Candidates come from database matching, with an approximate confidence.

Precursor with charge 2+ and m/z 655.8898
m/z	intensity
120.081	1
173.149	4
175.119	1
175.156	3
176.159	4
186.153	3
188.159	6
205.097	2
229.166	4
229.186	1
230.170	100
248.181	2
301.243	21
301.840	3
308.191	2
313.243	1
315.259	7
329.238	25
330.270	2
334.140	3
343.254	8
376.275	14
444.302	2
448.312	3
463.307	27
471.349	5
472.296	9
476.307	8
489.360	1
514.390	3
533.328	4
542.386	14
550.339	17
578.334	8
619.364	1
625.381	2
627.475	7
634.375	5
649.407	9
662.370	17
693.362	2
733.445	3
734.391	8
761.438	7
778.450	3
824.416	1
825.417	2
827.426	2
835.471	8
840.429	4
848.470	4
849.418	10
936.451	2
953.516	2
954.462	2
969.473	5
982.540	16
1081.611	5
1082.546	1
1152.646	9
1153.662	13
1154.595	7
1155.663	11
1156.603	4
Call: [TMT6plex]-VFASVDSK[TMT6plex] [secure, 99%]
Mods: a TMT 6/10/11-plex tag on the N-terminus and a TMT 6/10/11-plex tag on K8; Chemical formula: C54[13C]8H101N11[15N]2O17; Precursor error: +0.2 ppm; Intensity explained: 49%; Protein match: Aquaporin 4.2-like protein (A0A7S4ZE72); Position in protein: 161-168; Measured neutral mass: 1309.765 Da; Cleavage: one end was not made by the enzyme
Matched peaks: y_1 = 376.275 | y_2 = 463.307 | y_3 = 578.334 | y_6 = 835.471 | y_7 = 982.540 | b_1 = 329.238 | b_2 = 476.307 | b_4 = 634.375 | b_5 = 733.445 | b_6 = 848.470 | a_1 = 301.243 | a_2 = 448.312 | F immonium = 120.081 | cleaved tag = 230.170

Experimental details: The sample analysed here came from Haliotis discus hannai. The peptides result from digestion with trypsin. Setup: LTQ FT, HCD.